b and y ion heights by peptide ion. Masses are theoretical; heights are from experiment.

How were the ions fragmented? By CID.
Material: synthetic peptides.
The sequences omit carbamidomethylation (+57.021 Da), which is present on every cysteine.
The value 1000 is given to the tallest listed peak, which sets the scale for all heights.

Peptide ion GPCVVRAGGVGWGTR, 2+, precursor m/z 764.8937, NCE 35
```text
276.167;34 <y2>
315.112;218 <b3>
333.188;62 <y3>
395.204;37 <y8++>
399.208;30 <b8++>
414.181;128 <b4>
477.253;40 <b10++>
508.773;71 <y10++>
513.249;138 <b5>
519.267;144 <y4>
558.307;95 <y11++>
576.289;338 <y5>
607.841;293 <y12++>
627.314;102 <b13++>
669.350;358 <b6>
675.357;247 <y6>
677.838;133 <b14++>
687.857;158 <y13++>
732.379;895 <y7>
736.383;475 <y14++>
740.387;140 <b7>
789.400;580 <y8>
797.409;162 <b8>
854.430;262 <b9>
860.437;1000 <y9>
953.499;373 <b10>
1010.520;211 <b11>
1016.538;67 <y10>
1115.607;41 <y11>
1196.599;231 <b12>
1214.675;28 <y12>
1253.621;134 <b13>
1354.668;351 <b14>
```

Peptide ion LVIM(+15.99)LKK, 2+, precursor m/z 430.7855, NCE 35
```text
147.113;125 <y1>
213.160;277 <b2>
268.167;11 <y4++>
275.208;30 <y2>
324.709;202 <y5++>
326.244;35 <b3>
374.243;226 <y6++>
388.292;91 <y3>
473.279;74 <b4>
535.327;131 <y4>
586.363;140 <b5>
648.411;1000 <y5>
714.458;121 <b6>
747.480;128 <y6>
```

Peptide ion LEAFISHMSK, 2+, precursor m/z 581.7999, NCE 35
```text
234.145;56 <y2>
243.134;330 <b2>
295.142;7 <y5++>
314.171;208 <b3>
351.684;22 <y6++>
365.185;108 <y3>
425.218;51 <y7++>
460.737;1000 <y8++>
461.239;1000 <b4>
465.231;5 <b8++>
502.244;125 <y4>
508.747;8 <b9++>
525.258;238 <y9++>
574.324;51 <b5>
589.276;344 <y5>
661.356;21 <b6>
702.360;514 <y6>
798.414;61 <b7>
849.429;397 <y7>
920.466;839 <y8>
929.455;100 <b8>
1016.487;100 <b9>
1049.508;70 <y9>
```

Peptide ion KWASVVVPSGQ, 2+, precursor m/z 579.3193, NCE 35
```text
204.098;6 <y2>
291.130;7 <y3>
315.182;4 <b2>
336.197;1 <b6++>
386.219;13 <b3>
388.183;701 <y4>
434.258;5 <b8++>
473.251;13 <b4>
477.774;8 <b9++>
487.251;227 <y5>
506.285;28 <b10++>
572.319;38 <b5>
586.320;9 <y6>
671.388;251 <b6>
685.388;12 <y7>
770.456;1000 <b7>
772.420;30 <y8>
843.457;9 <y9>
867.509;8 <b8>
954.541;44 <b9>
1011.562;53 <b10>
1029.536;1 <y10>
```

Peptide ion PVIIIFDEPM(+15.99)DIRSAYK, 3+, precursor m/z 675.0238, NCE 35
```text
197.128;63 <b2>
310.176;150 <y2>
310.213;150 <b3>
312.677;5 <y5++>
369.219;21 <y6++>
381.213;6 <y3>
423.297;142 <b4>
426.732;7 <y7++>
468.245;24 <y4>
500.250;10 <y8++>
536.381;104 <b5>
548.776;111 <y9++>
613.298;142 <y10++>
624.346;30 <y5>
683.449;27 <b6>
737.430;49 <y6>
744.345;521 <y12++>
778.413;25 <b13++>
798.476;47 <b7>
800.887;707 <y13++>
821.929;12 <b14++>
852.457;14 <y7>
857.429;705 <y14++>
857.448;705 <b15++>
913.971;1000 <y15++>
927.519;29 <b8>
963.506;117 <y16++>
999.493;2 <y8>
1024.571;2 <b9>
1096.546;25 <y9>
1171.607;1 <b10>
1225.588;11 <y10>
1286.634;7 <b11>
1340.615;2 <y11>
1399.718;5 <b12>
```

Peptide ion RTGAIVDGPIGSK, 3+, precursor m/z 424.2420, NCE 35
```text
147.113;18 <y1>
158.092;1 <b3++>
193.611;2 <b4++>
234.145;9 <y2>
250.153;107 <b5++>
251.155;42 <y5++>
258.156;4 <b2>
279.666;108 <y6++>
291.166;94 <y3>
299.687;842 <b6++>
315.178;2 <b3>
337.179;297 <y7++>
357.201;319 <b7++>
385.711;361 <b8++>
386.215;361 <b4>
386.714;536 <y8++>
404.250;19 <y4>
434.238;11 <b9++>
443.256;14 <y9++>
478.774;10 <y10++>
490.780;80 <b10++>
499.299;1000 <b5>
501.303;185 <y5>
507.285;18 <y11++>
519.291;69 <b11++>
557.809;2 <y12++>
558.325;337 <y6>
562.807;12 <b12++>
598.367;163 <b6>
673.352;754 <y7>
713.394;56 <b7>
770.416;17 <b8>
772.420;70 <y8>
867.468;3 <b9>
980.552;2 <b10>
```

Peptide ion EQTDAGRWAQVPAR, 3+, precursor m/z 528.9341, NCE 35
```text
172.108;44 <y3++>
175.119;29 <y1>
221.642;45 <y4++>
246.156;20 <y2>
258.108;83 <b2>
285.672;67 <y5++>
321.190;58 <y6++>
343.209;812 <y3>
359.156;17 <b3>
379.675;9 <b7++>
414.230;65 <y7++>
442.277;525 <y4>
472.715;43 <b8++>
474.183;21 <b4>
492.280;115 <y8++>
508.233;141 <b9++>
520.791;1000 <y9++>
545.220;20 <b5>
556.310;552 <y10++>
570.336;912 <y5>
572.263;62 <b10++>
602.242;13 <b6>
613.823;562 <y11++>
621.797;47 <b11++>
641.373;127 <y6>
664.347;888 <y12++>
670.323;39 <b12++>
728.376;30 <y13++>
758.343;17 <b7>
827.452;32 <y7>
944.422;9 <b8>
1015.459;6 <b9>
1111.612;1 <y10>
1226.639;2 <y11>
```

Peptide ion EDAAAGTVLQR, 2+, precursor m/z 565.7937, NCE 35
```text
175.119;54 <y1>
245.077;34 <b2>
303.178;167 <y2>
308.692;1 <y5++>
316.114;89 <b3>
337.203;2 <y6++>
372.722;11 <y7++>
387.151;134 <b4>
408.240;37 <y8++>
416.262;344 <y3>
443.759;45 <y9++>
458.188;259 <b5>
501.272;12 <y10++>
515.210;298 <b6>
515.330;298 <y4>
616.257;207 <b7>
616.378;207 <y5>
673.399;1000 <y6>
715.326;83 <b8>
744.436;511 <y7>
815.473;124 <y8>
828.410;47 <b9>
886.510;55 <y9>
956.468;65 <b10>
1001.537;1 <y10>
```

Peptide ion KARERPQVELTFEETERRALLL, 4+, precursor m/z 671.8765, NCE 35
```text
200.139;6 <b2>
243.145;34 <b4++>
245.186;55 <y2>
246.817;3 <b6+++>
289.503;4 <b7+++>
290.855;4 <y7+++>
293.208;3 <y5++>
321.196;73 <b5++>
324.538;8 <y8+++>
356.240;33 <b3>
358.270;23 <y3>
369.722;58 <b6++>
371.258;478 <y6++>
403.235;43 <b10+++>
410.566;24 <y10+++>
429.307;19 <y4>
433.751;24 <b7++>
435.780;22 <y7++>
436.918;4 <b11+++>
459.589;20 <y11+++>
483.286;52 <b8++>
485.283;83 <b4>
486.303;656 <y8++>
493.272;43 <y12+++>
528.955;57 <b13+++>
530.966;39 <y13+++>
547.807;124 <b9++>
550.825;909 <y9++>
573.981;458 <y14+++>
585.408;146 <y5>
604.349;223 <b10++>
605.651;91 <b15+++>
615.346;371 <y10++>
641.384;81 <b5>
688.880;76 <y11++>
700.699;76 <b17+++>
728.407;215 <b12++>
734.074;120 <y18+++>
738.437;104 <b6>
739.404;164 <y12++>
741.509;153 <y6>
752.733;24 <b18+++>
776.412;20 <b19+++>
777.089;165 <y19+++>
792.928;1000 <b13++>
795.946;357 <y13++>
814.107;114 <b20+++>
829.122;114 <y20+++>
851.801;551 <b21+++>
852.801;220 <y21+++>
857.450;698 <b14++>
860.467;381 <y14++>
866.495;28 <b7>
870.552;56 <y7>
910.002;229 <y15++>
965.564;87 <b8>
971.600;24 <y8>
972.495;522 <b16++>
1022.557;157 <y17++>
1050.545;2 <b17++>
1094.607;7 <b9>
1100.608;19 <y18++>
1100.642;19 <y9>
1128.596;14 <b18++>
1207.691;3 <b10>
1220.656;2 <b20++>
1229.685;14 <y10>
1278.698;1 <y21++>
1308.738;3 <b11>
1719.928;1 <y14>
```

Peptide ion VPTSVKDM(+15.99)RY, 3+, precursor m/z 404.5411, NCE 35
```text
182.081;8 <y1>
197.128;85 <b2>
243.112;1 <y3++>
298.176;5 <b3>
300.626;7 <y4++>
306.689;2 <b6++>
338.182;9 <y2>
364.203;19 <b7++>
364.673;19 <y5++>
385.208;5 <b4>
414.208;13 <y6++>
457.724;52 <y7++>
484.277;3 <b5>
485.218;37 <y3>
508.247;406 <y8++>
515.771;6 <b9++>
556.774;1000 <y9++>
600.245;10 <y4>
612.372;2 <b6>
727.398;1 <b7>
728.340;3 <y5>
827.408;1 <y6>
914.440;1 <y7>
1015.488;1 <y8>
```